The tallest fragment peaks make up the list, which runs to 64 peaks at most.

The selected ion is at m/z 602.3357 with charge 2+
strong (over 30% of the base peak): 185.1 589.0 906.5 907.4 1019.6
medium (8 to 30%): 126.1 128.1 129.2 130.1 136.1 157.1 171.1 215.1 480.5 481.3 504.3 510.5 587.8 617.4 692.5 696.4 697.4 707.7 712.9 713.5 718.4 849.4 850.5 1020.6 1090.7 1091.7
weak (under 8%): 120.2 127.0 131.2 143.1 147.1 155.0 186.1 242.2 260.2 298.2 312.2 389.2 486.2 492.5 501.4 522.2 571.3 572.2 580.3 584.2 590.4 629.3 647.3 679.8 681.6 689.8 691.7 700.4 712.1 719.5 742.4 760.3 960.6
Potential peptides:
1. IAIGMTLDEIK 99%
Mods: none
Error: -1.0 ppm
Matched intensity: 52%
Cleavages seen: 10 of 10
From protein: Carbamoyl phosphate synthase large chain (carB, B8I8A8)
Observed mass: 1202.657 Da
Order not shown by the fragments: none
Ions assigned: y8+ at 906.5; b2+ at 185.1; y9+ at 1019.6; y8+ iso1 at 907.4; a2+ at 157.1; y10+ at 1090.7; y6+ at 718.4; y9+ iso1 at 1020.6; y7+ at 849.4; y9++ at 510.5; y1-H2O+ at 129.2; y1-NH3+ at 130.1; y10+ iso1 at 1091.7; y7+ iso1 at 850.5; y5+ at 617.4; y4+ at 504.3; y2+ at 260.2; y1+ at 147.1; y6+ iso1 at 719.5; y2-H2O+ at 242.2; y3+ at 389.2; b3+ at 298.2

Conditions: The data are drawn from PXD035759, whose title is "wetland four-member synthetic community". The sample was digested using trypsin. The spectra come from LTQ Orbitrap Elite, and fragmentation was by HCD. MS2 resolution: low (0.5 m/z tolerance).